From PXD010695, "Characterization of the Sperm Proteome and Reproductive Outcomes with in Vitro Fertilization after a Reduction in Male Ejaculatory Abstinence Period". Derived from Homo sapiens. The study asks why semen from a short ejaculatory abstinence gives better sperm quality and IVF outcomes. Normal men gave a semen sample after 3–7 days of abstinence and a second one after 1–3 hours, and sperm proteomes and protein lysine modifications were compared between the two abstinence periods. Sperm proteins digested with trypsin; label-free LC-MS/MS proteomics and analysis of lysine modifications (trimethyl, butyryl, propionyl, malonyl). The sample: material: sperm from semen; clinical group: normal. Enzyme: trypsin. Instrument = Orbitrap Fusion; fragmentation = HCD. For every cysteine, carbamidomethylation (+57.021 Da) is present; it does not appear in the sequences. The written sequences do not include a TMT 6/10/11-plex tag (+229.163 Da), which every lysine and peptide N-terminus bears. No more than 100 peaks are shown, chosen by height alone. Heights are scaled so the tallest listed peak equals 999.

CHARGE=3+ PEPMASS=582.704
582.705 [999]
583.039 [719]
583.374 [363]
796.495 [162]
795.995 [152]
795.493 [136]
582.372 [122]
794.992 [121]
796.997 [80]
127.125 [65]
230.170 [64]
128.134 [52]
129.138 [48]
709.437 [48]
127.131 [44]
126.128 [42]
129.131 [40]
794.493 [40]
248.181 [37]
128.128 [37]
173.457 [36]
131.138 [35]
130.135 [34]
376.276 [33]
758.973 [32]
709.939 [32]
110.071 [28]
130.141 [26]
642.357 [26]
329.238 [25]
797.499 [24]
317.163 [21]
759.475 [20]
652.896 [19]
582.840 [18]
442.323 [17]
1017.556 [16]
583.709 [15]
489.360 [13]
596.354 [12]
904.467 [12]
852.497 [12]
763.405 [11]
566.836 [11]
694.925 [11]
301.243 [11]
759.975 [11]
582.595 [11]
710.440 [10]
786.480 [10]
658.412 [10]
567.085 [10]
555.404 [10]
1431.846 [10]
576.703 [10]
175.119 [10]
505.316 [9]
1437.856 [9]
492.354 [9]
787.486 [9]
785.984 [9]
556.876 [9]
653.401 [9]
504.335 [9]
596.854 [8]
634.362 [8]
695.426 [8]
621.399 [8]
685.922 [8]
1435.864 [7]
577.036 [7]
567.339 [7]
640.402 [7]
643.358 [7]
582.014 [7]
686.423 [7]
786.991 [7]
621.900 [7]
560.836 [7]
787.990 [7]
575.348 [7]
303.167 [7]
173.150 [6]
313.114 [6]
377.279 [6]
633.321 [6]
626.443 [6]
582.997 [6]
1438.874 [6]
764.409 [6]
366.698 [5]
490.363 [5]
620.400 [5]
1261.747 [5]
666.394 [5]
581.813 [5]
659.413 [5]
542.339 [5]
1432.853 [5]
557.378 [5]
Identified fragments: [(376.276, "y1+"), (505.316, "y2+"), (634.362, "y3+"), (763.405, "y4+"), (560.836, "y5++"), (596.354, "y6++"), (652.896, "y7++"), (709.437, "y8++"), (329.238, "b1+"), (442.323, "b2+"), (555.404, "b3+"), (626.443, "b4+"), (492.354, "b5++"), (556.876, "b6++"), (621.399, "b7++"), (685.922, "b8++"), (301.243, "a1+"), (576.703, "precursor-H2O+++"), (582.705, "precursor+++"), (230.170, "intact tag"), (126.128, "reporter"), (127.125, "reporter"), (127.131, "reporter"), (128.128, "reporter"), (128.134, "reporter"), (129.131, "reporter"), (129.138, "reporter"), (130.135, "reporter"), (130.141, "reporter"), (131.138, "reporter"), (377.279, "y1+ 13C"), (557.378, "b6++ 13C"), (577.036, "precursor-H2O+++ 13C"), (583.039, "precursor+++ 13C"), (583.374, "precursor+++ 13C2"), (583.709, "precursor+++ 13C3"), (596.854, "y6++ 13C"), (621.900, "b7++ 13C"), (653.401, "y7++ 13C"), (686.423, "b8++ 13C"), (709.939, "y8++ 13C"), (710.440, "y8++ 13C2"), (764.409, "y4+ 13C")]
Peptide: VLLAKEEEK, 0.99
Modifications: only the fixed ones
Elemental formula: C71[13C]12H143N14[15N]3O22
Calculated mass: 1745.0907 Da
Intensity explained: 68%
Species: Homo sapiens